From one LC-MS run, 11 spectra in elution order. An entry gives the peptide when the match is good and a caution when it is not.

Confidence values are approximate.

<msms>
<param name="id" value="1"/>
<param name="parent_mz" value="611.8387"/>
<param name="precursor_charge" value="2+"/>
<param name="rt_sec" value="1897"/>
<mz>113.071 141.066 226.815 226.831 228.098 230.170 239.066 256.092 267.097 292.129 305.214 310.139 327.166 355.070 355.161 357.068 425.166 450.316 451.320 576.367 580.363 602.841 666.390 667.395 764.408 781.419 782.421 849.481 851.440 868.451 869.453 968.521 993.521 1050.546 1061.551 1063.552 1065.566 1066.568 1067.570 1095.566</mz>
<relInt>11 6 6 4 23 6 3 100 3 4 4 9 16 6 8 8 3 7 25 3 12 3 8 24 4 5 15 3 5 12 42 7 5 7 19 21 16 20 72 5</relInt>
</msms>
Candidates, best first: no peptide assigned

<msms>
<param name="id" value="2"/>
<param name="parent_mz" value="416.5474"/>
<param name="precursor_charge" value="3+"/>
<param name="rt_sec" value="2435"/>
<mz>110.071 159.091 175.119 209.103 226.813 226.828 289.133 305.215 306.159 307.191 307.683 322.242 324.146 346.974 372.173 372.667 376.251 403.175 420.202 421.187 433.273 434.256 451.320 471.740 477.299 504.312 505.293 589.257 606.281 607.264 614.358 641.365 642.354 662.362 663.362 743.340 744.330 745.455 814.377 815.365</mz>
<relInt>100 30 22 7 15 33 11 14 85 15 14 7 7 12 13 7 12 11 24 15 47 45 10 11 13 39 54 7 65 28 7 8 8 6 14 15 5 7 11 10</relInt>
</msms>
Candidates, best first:
* [TMTpro]-Q[Deamidated]AHWNMR, good
Mods: a TMTpro tag on the N-terminus and deamidation on Q1 | Bonds covered: 6 of 6 | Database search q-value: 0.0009 | Residues whose order the peaks leave open: none
Annotated peaks:
110.071,imm H
159.091,imm W
175.119,y1
209.103,int AH
289.133,y2-NH3
305.215,whole tag
306.159,y2
324.146,int HW
372.173,y5^2+
403.175,y3-NH3
420.202,y3
434.256,b1
471.740,b5^2+
477.299,a2
505.293,b2
589.257,y4-NH3
606.281,y4
614.358,a3
642.354,b3
743.340,y5
814.377,y6

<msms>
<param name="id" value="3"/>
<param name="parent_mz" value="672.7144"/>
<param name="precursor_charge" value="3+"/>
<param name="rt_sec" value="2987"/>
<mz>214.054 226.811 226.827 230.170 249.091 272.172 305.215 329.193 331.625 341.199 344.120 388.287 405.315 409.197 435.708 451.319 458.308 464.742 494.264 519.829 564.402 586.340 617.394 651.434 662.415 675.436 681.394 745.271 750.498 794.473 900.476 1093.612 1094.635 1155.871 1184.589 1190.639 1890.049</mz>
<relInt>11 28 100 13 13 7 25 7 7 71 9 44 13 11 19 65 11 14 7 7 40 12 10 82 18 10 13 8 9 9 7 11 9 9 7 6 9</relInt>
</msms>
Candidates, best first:
* TM[Oxidation]K[TMTpro]LEGGNDVSLK[TMTpro], firm
Mods: oxidation on M2, a TMTpro tag on K3 and a TMTpro tag on K13 | Bonds covered: 8 of 12 | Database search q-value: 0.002 | Residues whose order the peaks leave open: T1-M2, G6-D9
Annotated peaks:
249.091,b2
305.215,whole tag
341.199,b3^2+
344.120,int GGND
451.319,y1
564.402,y2
617.394,b3-CH4SO
651.434,y3
675.436,int K[TMTpro]LE
681.394,b3
750.498,y4
794.473,b4
1093.612,y8

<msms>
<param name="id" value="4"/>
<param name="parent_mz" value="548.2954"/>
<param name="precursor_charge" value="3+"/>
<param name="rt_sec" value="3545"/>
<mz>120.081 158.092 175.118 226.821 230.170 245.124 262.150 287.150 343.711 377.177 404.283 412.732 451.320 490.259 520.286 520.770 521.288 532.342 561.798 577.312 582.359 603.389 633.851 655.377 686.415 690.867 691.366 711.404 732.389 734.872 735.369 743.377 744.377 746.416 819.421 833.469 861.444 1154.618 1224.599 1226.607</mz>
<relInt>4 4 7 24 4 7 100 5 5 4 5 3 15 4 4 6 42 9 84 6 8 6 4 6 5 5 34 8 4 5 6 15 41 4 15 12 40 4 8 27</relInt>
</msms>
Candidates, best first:
* [TMTpro]-TDFRSELLDSR, firm
Mods: a TMTpro tag on the N-terminus | Bonds covered: 8 of 10 | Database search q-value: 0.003 | Residues whose order the peaks leave open: T1-D2, F3-R4
Annotated peaks:
120.081,imm F
158.092,y1-NH3
175.118,y1
245.124,y2-NH3
262.150,y2
377.177,y3
412.732,b4^2+
490.259,y4
520.770,b6^2+
521.288,b2
561.798,y9^2+
577.312,b7^2+
633.851,b8^2+
691.366,b9^2+
732.389,y6
819.421,y7

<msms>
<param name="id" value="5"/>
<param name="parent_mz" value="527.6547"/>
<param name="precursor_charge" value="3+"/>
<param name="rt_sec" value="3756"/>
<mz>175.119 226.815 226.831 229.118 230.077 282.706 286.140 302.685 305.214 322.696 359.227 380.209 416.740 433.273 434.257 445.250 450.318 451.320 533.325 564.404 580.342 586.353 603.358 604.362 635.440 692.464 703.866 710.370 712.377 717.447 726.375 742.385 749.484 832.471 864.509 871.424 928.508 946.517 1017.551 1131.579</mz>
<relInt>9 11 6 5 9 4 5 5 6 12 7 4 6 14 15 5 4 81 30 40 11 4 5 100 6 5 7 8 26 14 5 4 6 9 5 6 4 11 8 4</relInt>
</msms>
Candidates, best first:
* [TMTpro]-EVAIN[Deamidated]GGALK[TMTpro], firm
Mods: a TMTpro tag on the N-terminus, deamidation on N5 and a TMTpro tag on K10 | Bonds covered: 9 of 9 | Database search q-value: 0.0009 | Residues whose order the peaks leave open: none
Annotated peaks:
229.118,int IN[Deamidated]
230.077,int N[Deamidated]GG
282.706,y2^2+
286.140,int IN[Deamidated]G
305.214,whole tag
434.257,b1
451.320,y1
533.325,b2
564.404,y2
586.353,b3-H2O
604.362,b3
635.440,y3
692.464,y4
717.447,b4
749.484,y5
832.471,b5
864.509,y6
928.508,b7-H2O
946.517,b7
1017.551,b8

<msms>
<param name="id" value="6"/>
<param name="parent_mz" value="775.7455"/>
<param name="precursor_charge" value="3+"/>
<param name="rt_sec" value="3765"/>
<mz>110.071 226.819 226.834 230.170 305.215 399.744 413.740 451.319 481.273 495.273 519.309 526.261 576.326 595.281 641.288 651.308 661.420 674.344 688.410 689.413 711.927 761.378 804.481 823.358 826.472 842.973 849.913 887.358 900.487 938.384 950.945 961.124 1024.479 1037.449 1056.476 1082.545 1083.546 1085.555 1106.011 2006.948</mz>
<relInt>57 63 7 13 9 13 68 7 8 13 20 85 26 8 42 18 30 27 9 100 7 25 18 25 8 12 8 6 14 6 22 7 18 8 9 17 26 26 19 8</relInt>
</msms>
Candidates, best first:
* [TMTpro]-GTLIDGK[TMTpro]EFDN[Deamidated]SYTR, fair
Annotated peaks:
305.215,whole tag
526.261,y4
641.288,y5
711.927,b8^2+
761.378,y10^2+
804.481,b5
842.973,b10^2+
900.487,b11^2+

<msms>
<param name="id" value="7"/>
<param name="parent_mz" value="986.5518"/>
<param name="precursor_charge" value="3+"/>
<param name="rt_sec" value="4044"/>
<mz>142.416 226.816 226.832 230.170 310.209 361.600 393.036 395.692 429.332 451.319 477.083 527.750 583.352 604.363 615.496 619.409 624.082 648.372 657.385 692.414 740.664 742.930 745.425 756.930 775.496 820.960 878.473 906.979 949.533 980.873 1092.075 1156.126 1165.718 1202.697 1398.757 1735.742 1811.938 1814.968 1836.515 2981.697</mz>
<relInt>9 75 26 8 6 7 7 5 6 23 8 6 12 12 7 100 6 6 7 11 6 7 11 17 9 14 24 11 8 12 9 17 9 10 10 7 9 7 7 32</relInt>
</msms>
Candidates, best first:
* [TMTpro]-LADK[TMTpro]EFAEQN[Deamidated]GLQEGVPAK[TMTpro], firm
Mods: a TMTpro tag on the N-terminus, a TMTpro tag on K4, deamidation on N10 and a TMTpro tag on K19 | Bonds covered: 10 of 18 | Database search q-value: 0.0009 | Residues whose order the peaks leave open: L1-D3, K4-E5, F6-A7, L12-E14, G15-V16, P17-A18
Annotated peaks:
310.209,y3^2+
451.319,y1
583.352,b5^2+
604.363,b3
619.409,y3
648.372,b6-NH3^2+
692.414,b7^2+
756.930,b8^2+
775.496,y5
820.960,b9^2+
878.473,b10^2+
906.979,b11^2+
980.873,parent-NH3^3+
1092.075,b14^2+
1165.718,b5
1202.697,y9

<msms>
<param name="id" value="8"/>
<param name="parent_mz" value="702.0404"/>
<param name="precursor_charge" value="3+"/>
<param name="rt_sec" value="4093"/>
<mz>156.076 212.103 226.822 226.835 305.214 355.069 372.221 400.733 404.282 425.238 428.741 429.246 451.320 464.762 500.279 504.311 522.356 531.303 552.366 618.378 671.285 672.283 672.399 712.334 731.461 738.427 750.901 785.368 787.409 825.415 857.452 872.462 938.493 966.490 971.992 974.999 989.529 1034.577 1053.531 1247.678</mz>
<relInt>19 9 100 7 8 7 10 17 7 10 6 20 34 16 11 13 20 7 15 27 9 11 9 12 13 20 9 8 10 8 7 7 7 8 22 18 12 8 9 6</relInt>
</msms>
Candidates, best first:
* [TMTpro]-M[Oxidation]EMLIDPNTGETK[TMTpro] selected as M+1, tentative
* [TMTpro]-MEM[Oxidation]LIDPNTGETK[TMTpro] selected as M+1, tentative
The fragments leave the site open.
Annotated peaks (first sequence):
305.214,whole tag
451.320,y1
552.366,y2
712.334,b3
738.427,y4
825.415,b4
938.493,b5
989.529,b6-CH4SO
1053.531,b6

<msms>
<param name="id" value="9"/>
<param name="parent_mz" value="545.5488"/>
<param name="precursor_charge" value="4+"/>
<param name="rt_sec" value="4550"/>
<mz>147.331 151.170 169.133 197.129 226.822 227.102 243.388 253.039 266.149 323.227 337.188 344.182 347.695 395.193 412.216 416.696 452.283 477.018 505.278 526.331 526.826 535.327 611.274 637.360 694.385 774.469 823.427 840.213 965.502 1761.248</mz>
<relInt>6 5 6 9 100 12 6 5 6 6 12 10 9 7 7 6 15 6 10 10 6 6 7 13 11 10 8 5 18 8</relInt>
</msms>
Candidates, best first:
* [TMTpro]-FGQGEAAPVVAPAPAPAPEV, good
Mods: a TMTpro tag on the N-terminus | Bonds covered: 6 of 19 | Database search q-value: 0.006 | Residues whose order the peaks leave open: G2-Q3, P8-A17, P18-V20
Annotated peaks:
266.149,int PAP
337.188,int APAP
344.182,y3
395.193,int PAPE
452.283,b1
505.278,int PAPAPA
535.327,int PVVAPA
637.360,b3
694.385,b4
823.427,b5
965.502,b7

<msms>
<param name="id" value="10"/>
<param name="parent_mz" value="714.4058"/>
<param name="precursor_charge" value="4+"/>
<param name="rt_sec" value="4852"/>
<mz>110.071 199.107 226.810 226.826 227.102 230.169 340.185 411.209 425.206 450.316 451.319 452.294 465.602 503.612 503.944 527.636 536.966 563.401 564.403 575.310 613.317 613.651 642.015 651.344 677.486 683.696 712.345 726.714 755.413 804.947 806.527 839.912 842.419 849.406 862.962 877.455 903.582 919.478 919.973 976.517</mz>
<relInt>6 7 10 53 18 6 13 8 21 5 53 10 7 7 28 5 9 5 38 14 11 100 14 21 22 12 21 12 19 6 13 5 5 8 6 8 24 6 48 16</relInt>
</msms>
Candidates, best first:
* [TMTpro]-EYDHIK[TMTpro]DVN[Deamidated]DLPELLK[TMTpro], good
Mods: a TMTpro tag on the N-terminus, a TMTpro tag on K6, deamidation on N9 and a TMTpro tag on K16 | Bonds covered: 12 of 15 | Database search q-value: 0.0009 | Residues whose order the peaks leave open: E1-D3, I5-K6
Annotated peaks:
110.071,imm H
199.107,int PE-CO
227.102,int PE
340.185,int LPE
425.206,b4^2+
451.319,y1
452.294,y5^2+
465.602,b6^3+
503.944,b7^3+
536.966,b8^3+
564.403,y2
575.310,b9^3+
613.651,b10^3+
651.344,b11^3+
677.486,y3
683.696,b12^3+
712.345,b3
726.714,b13^3+
755.413,b7^2+
804.947,b8^2+
806.527,y4
849.406,b4
903.582,y5
919.973,b10^2+
976.517,b11^2+

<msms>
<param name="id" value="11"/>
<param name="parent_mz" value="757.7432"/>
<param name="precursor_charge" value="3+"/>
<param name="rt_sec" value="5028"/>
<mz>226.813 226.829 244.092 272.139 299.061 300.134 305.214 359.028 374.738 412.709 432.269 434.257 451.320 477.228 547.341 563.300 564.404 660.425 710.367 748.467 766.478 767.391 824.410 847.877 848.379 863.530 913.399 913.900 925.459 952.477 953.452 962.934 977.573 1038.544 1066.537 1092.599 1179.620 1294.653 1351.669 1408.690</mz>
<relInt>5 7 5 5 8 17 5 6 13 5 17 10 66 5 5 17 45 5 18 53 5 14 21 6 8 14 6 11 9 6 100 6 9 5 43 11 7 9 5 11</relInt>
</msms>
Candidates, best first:
* [TMTpro]-EEFGGELIDGGPW[Oxidation]LK[TMTpro], fair
Annotated peaks:
244.092,int GGE
272.139,int PW[Oxidation]-CO
300.134,int PW[Oxidation]
305.214,whole tag
432.269,y4^2+
434.257,b1
451.320,y1
563.300,b2
564.404,y2
710.367,b3
748.467,y3-H2O
766.478,y3
767.391,b4
824.410,b5
863.530,y4
925.459,a6
953.452,b6
977.573,y6
1038.544,a7
1066.537,b7
1092.599,y7
1179.620,b8
1294.653,b9
1351.669,b10
1408.690,b11

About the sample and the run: Enzymatic digestion was performed using trypsin. The peptides were measured on Orbitrap Fusion Lumos.